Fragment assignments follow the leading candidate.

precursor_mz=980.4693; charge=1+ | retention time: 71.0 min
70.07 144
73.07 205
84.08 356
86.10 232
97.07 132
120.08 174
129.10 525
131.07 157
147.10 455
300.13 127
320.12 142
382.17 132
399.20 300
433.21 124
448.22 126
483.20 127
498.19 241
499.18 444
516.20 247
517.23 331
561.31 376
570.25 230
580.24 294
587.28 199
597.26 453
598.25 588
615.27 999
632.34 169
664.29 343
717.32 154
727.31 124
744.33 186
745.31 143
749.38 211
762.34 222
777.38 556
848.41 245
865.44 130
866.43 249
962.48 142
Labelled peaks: b6 (516.20), b7 +V (615.27), b8 +F (762.34), y5-H2O (561.31), y6-H2O (632.34), b6-H2O (498.19), b6-NH3 (499.18), b7-H2O (597.26), b7-NH3 (598.25), b8-H2O (744.33), b8-NH3 (745.31), a7 (587.28), int GGAN (300.13), imm. F (120.08)
Putative peptide: SEGGANVFTV
Confidence in the match: high, 90%
Theoretical neutral mass: 979.4611 Da | Mass error: +1.0 ppm | Observed mass: 979.462 Da | Order not shown by the fragments: S1-N6, T9-V10

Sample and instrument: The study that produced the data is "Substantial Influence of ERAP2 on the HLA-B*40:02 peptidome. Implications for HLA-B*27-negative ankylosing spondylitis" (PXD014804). Source organism: Homo sapiens. Sample conditions: strain: HMy2.C1R transfected with HLA-B*40:02; material: B lymphoblastoid cells; extract: HLA class I-bound peptides (W6/32 immunoaffinity, acid elution). These are peptides measured without any protease digest. Mass spectrometer Q Exactive, fragmentation HCD.